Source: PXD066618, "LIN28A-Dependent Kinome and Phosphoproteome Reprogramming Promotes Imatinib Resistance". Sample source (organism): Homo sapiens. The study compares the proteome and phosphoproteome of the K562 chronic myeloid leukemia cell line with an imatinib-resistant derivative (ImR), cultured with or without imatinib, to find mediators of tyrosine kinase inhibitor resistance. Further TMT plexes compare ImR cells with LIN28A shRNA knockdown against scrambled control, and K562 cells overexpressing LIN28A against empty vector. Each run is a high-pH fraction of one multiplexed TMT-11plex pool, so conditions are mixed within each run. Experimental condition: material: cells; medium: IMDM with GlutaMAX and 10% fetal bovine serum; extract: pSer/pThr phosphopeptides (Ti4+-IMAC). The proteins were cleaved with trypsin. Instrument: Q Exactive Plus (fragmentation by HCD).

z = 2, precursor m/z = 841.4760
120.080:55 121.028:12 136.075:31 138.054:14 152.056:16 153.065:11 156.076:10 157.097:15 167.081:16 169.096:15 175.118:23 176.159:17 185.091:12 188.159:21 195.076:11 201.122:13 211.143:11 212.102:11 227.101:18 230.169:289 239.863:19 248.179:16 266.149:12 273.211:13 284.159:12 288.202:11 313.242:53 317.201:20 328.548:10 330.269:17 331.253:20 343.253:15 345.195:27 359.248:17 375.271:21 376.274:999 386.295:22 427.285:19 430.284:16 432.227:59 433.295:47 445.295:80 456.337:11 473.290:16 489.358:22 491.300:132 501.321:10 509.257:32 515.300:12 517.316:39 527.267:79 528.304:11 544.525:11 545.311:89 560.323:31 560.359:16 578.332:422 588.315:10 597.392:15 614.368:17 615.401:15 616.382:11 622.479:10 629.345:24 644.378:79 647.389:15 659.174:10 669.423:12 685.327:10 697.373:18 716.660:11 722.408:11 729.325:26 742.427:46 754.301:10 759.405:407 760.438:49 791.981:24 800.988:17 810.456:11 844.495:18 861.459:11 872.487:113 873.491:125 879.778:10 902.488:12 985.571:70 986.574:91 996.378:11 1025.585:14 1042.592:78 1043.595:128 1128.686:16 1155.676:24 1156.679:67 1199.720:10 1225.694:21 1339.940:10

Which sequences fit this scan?
[TMT6plex]-DSLVDIIGIC[Trioxidation]K[TMT6plex], probability 0.90

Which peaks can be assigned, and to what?
376.274 = y1 | 527.267 = y2 | 697.373 = y4 | 810.456 = y5 | 345.195 = b1 | 432.227 = b2 | 545.311 = b3 | 644.378 = b4 | 759.405 = b5 | 872.487 = b6 | 985.571 = b7 | 1042.592 = b8 | 1155.676 = b9 | 359.248 = y1-NH3 | 509.257 = y2-H2O | 317.201 = a1 | 517.316 = a3 | 616.382 = a4 | 844.495 = a6 | 201.122 = internal-SL | 230.169 = intact tag | 873.491 = b6 M+1

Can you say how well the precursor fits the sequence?
From the calculated m/z, 841.4760, an error of 0.0 ppm follows.

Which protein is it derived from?
Replication protein A 70 kDa DNA-binding subunit (RPA1, P27694), residues 314 to 324.